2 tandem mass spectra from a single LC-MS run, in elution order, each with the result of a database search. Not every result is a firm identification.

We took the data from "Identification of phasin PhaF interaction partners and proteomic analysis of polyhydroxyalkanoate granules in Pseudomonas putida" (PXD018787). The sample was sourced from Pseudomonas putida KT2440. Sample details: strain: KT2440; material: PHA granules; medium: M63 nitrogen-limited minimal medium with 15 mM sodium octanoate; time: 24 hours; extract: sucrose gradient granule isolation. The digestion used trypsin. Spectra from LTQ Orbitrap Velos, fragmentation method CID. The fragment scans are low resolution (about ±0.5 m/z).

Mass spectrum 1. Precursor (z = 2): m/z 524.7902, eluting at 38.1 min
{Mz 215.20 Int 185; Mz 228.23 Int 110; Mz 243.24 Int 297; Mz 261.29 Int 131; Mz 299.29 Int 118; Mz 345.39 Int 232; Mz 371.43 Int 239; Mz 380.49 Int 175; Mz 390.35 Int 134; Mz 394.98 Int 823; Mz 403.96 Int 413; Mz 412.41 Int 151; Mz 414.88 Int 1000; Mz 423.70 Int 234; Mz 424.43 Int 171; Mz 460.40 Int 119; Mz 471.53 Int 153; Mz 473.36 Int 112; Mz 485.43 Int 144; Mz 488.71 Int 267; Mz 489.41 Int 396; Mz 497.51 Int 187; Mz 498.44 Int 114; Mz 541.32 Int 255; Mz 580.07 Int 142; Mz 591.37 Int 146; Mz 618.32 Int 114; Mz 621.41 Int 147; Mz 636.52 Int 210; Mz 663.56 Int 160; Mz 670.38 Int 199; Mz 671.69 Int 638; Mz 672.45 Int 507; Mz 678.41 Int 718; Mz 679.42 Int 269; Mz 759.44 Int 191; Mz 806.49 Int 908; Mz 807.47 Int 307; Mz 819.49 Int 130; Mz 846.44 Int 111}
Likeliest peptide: LEQGLYAVR (confidence 80%)
What each peak is: 345.39 y3, 621.41 y5, 678.41 y6, 806.49 y7, 403.96 y7^2, 243.24 b2, 541.32 b5, 215.20 a2, 679.42 y6 M+1, 807.47 y7 M+1

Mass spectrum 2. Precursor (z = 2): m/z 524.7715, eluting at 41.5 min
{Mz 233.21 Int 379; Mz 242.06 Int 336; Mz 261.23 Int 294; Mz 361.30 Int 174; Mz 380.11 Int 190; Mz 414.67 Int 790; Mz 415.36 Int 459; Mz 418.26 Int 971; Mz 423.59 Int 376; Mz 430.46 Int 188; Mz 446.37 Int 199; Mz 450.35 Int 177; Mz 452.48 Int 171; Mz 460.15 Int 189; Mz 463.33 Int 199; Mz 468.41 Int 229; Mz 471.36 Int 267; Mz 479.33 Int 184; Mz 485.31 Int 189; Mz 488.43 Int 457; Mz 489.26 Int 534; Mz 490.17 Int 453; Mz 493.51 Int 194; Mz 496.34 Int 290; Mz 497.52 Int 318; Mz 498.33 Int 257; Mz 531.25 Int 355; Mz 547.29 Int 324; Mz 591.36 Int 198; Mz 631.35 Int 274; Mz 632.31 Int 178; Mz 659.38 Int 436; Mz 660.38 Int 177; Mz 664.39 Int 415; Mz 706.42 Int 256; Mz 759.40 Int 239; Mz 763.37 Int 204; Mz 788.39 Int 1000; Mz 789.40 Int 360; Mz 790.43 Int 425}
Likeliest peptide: LFEQLGGER (confidence 95%)
What each peak is: 361.30 y3, 418.26 y4, 531.25 y5, 659.38 y6, 788.39 y7, 468.41 y8^2, 261.23 b2, 631.35 b5, 233.21 a2, 660.38 y6 M+1, 789.40 y7 M+1